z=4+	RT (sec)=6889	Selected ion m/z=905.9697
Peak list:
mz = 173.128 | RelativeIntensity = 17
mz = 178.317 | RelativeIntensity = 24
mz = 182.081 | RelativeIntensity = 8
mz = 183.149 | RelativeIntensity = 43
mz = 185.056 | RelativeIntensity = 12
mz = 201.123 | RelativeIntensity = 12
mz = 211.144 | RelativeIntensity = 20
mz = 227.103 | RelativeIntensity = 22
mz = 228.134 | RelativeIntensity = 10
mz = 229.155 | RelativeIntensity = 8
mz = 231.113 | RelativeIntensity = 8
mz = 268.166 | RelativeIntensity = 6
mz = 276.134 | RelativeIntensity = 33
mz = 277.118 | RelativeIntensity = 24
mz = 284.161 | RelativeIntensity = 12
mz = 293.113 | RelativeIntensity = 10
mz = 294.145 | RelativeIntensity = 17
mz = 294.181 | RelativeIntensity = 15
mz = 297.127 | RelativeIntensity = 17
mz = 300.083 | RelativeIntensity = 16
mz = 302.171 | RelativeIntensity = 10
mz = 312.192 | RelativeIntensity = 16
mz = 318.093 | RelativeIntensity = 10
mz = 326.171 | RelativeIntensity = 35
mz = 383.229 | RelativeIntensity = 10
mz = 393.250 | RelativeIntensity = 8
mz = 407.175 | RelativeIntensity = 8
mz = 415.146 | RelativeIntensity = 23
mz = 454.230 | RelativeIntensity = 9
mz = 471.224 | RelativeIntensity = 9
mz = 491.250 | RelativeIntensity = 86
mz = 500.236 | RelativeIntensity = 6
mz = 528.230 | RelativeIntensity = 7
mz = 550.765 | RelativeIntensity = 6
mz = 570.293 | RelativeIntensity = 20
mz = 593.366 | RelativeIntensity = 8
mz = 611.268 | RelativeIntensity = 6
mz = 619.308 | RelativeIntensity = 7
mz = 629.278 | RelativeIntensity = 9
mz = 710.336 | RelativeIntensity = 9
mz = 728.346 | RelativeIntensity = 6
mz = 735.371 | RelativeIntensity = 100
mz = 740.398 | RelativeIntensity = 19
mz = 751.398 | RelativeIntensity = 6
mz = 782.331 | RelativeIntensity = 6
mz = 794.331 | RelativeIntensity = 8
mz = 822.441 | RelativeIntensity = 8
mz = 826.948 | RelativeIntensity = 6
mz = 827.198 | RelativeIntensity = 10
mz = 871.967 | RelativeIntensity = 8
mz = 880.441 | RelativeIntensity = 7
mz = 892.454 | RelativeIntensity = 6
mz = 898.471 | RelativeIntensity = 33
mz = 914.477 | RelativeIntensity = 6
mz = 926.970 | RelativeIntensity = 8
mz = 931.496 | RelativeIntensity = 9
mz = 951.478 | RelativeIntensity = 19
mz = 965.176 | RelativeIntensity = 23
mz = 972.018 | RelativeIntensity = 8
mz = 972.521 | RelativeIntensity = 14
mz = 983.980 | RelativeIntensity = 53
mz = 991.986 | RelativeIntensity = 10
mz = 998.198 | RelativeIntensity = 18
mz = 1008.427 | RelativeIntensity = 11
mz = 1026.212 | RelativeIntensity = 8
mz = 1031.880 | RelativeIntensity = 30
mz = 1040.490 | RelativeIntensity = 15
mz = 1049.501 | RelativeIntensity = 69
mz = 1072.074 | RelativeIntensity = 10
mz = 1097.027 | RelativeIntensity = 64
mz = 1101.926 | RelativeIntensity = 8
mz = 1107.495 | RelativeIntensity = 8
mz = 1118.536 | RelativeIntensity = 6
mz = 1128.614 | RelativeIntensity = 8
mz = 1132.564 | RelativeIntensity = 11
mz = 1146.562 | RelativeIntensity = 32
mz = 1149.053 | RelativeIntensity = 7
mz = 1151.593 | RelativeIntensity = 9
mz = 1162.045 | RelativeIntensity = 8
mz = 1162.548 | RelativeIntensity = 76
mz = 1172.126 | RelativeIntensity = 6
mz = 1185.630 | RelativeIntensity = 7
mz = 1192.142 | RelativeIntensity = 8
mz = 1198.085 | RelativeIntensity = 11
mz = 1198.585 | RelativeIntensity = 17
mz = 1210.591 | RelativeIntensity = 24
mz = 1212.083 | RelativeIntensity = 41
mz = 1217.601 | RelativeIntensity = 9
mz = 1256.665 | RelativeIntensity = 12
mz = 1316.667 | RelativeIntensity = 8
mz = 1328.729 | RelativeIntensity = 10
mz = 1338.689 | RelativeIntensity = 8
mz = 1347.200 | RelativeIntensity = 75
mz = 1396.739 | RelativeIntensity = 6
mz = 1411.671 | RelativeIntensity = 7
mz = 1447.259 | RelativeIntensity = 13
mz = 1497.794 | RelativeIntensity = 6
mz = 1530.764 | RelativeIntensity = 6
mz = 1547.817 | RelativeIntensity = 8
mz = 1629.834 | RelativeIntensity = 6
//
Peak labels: 182.081 = y1 | 751.398 = y6 | 880.441 = y7 | 951.478 = y8 | 1151.593 = y10 | 1411.671 = y12 | 892.454 = y15++ | 1347.200 = y23++ | 898.471 = y23+++ | 1396.739 = y24++ | 931.496 = y24+++ | 1447.259 = y25++ | 965.176 = y25+++ | 998.198 = y26+++ | 1031.880 = y27+++ | 1101.926 = y29+++ | 318.093 = b3 | 415.146 = b4 | 528.230 = b5 | 629.278 = b6 | 728.346 = b7 | 914.477 = b25+++ | 293.113 = y2-H2O | 1338.689 = y23-NH3++ | 185.056 = b2-H2O | 300.083 = b3-H2O | 611.268 = b6-H2O | 710.336 = b7-H2O | 500.236 = a5 | 284.161 = TVT-H2O internal | 294.181 = PIT-H2O internal | 302.171 = TVT internal | 312.192 = PIT internal | 326.171 = DPI internal
Matches:
* DSDPITVTVPVEVSRKNPKFMETVAEKALQEY [0.90]
Modifications: none
Molecular formula: C160H258N40O53S
Mass error: +1.5 ppm
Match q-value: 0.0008
Protein match: Clusterin (CLU, P10909)
Position in protein: 411-442
Protein's organism: Homo sapiens
Measured neutral mass: 3619.850 Da
Residues the ladder does not order: D1-D3, P10-N17, P18-F20, M21-E22, T23-V24, K27-E31

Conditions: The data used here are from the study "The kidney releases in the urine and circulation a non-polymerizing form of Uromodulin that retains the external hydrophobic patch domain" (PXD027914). The origin of the sample is Homo sapiens. Proteins were digested with chymotrypsin. The data were collected using HCD fragmentation.